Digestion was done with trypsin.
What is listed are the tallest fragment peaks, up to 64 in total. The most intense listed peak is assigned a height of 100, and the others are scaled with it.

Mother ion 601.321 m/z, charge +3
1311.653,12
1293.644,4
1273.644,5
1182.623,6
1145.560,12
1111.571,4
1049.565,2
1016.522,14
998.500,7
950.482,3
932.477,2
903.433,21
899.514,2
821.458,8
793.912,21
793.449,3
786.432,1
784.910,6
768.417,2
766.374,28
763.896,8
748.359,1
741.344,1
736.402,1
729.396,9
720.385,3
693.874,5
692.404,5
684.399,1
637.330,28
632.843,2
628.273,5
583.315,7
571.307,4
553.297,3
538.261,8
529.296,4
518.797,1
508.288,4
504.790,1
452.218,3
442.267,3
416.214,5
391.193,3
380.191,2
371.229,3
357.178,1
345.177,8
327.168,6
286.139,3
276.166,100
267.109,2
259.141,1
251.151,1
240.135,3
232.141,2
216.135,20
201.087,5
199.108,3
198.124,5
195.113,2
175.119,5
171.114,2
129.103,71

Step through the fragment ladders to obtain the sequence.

Charge 3+ and m/z 601.321 put the neutral mass of the precursor at 1800.941 Da.

y ions in order from the C-terminus, measured from water plus a proton (19.018):
y1 175.119: +156.101 = R
y2 276.166: +101.047 = T
y3 391.193: +115.027 = D
y4 538.261: +147.068 = F
y5 637.330: +99.069 = V
y6 766.374: +129.044 = E
y7 903.433: +137.059 = H
y8 1016.522: +113.089 = L/I
y9 1145.560: +129.038 = E
y10 1273.644: +128.084 = K
From the last y ion to the intact peptide (MH+): 528.30 = a gap, left open

b fragments, read from the N-terminus, starting with one proton (1.007):
b2 216.135: +215.128 = a mass that would fit K + S
b3 345.177: +129.042 = E
b4 416.214: +71.037 = A
b5 529.296: +113.082 = L/I
b7 786.432: +257.136 = a mass that would fit A + W, or E + K, or R + T
b8 899.514: +113.082 = L/I

From these steps alone: {215.128}EALKELHEVFDTR. Leu and Ile weigh the same, so both are written L.

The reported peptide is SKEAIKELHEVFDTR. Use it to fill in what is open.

The gap of 215.128 is SK, calculated 215.127.
Total: 1800.937 Da calculated, 1800.941 Da from the precursor.

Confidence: very high, 99%
Marked peaks: 175.119 [y1] | 198.124 [b2-H2O] | 199.108 [b2-NH3] | 201.087 [internal EA] | 216.135 [b2] | 251.151 [internal LH] | 259.141 [y2-NH3] | 267.109 [internal HE] | 276.166 [y2] | 327.168 [b3-H2O] | 345.177 [b3] | 371.229 [internal IKE] | 380.191 [internal ELH] | 391.193 [y3] | 416.214 [b4] | 442.267 [internal KEAI] | 452.218 [y7 2+] | 508.288 [internal KELH] | 518.797 [b9 2+] | 529.296 [b5] | 538.261 [y4] | 583.315 [b10 2+] | 632.843 [b11 2+] | 637.330 [y5] | 693.874 [y11 2+] | 720.385 [y12-H2O 2+] | 729.396 [y12 2+] | 748.359 [y6-H2O] | 763.896 [b13 2+] | 766.374 [y6] | 768.417 [b7-H2O] | 784.910 [y13-H2O 2+] | 786.432 [b7] | 793.912 [y13 2+] | 899.514 [b8] | 903.433 [y7] | 998.500 [y8-H2O] | 1016.522 [y8] | 1145.560 [y9] | 1273.644 [y10]